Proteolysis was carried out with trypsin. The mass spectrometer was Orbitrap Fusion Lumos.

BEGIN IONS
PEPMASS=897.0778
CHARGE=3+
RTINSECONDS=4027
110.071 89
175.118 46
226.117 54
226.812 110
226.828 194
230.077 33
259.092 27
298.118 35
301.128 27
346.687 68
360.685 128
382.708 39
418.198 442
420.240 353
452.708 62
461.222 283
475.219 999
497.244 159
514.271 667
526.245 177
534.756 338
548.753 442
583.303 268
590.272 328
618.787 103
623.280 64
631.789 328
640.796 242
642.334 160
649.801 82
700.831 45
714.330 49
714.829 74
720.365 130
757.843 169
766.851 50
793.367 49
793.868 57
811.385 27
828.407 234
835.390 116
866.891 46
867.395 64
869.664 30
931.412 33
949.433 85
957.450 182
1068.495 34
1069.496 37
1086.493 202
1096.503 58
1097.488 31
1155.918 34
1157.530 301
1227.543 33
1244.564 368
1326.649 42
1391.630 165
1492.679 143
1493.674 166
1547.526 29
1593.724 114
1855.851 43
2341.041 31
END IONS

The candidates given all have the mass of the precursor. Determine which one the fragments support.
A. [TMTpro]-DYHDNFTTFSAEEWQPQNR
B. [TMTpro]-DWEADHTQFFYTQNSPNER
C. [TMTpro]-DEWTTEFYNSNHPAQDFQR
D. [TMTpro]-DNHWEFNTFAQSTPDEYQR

A. Series b and y, matched ions: 25 for A, 3 for B, 2 for C and 2 for D.

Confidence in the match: almost certain, 99%
Annotated peaks: 110.07 (immonium H) | 175.12 (y1+) | 226.12 (int(QP)) | 230.08 (int(DN)) | 259.09 (int(EE)) | 301.13 (int(YH)) | 360.69 (b3++) | 418.20 (b4++) | 420.24 (b1+) | 475.22 (b5++) | 497.24 (y4-NH3+) | 514.27 (y4+) | 548.75 (b6++) | 583.30 (b2+) | 590.27 (b7-H2O++) | 640.80 (b8-H2O++) | 642.33 (y5+) | 649.80 (b8++) | 714.33 (b9-H2O++) | 714.83 (b9-H2O++ isotope) | 720.37 (b3+) | 757.84 (b10-H2O++) | 766.85 (b10++) | 793.37 (b11-H2O++) | 793.87 (b11-H2O++ isotope) | 811.39 (y6-NH3+) | 828.41 (y6+) | 835.39 (b4+) | 866.89 (b12++) | 867.40 (b12++ isotope) | 931.41 (b13++) | 949.43 (b5+) | 957.45 (y7+) | 1086.49 (y8+) | 1096.50 (b6+) | 1157.53 (y9+) | 1227.54 (y10-NH3+) | 1244.56 (y10+) | 1391.63 (y11+) | 1492.68 (y12+) | 1493.67 (y12+ isotope) | 1593.72 (y13+)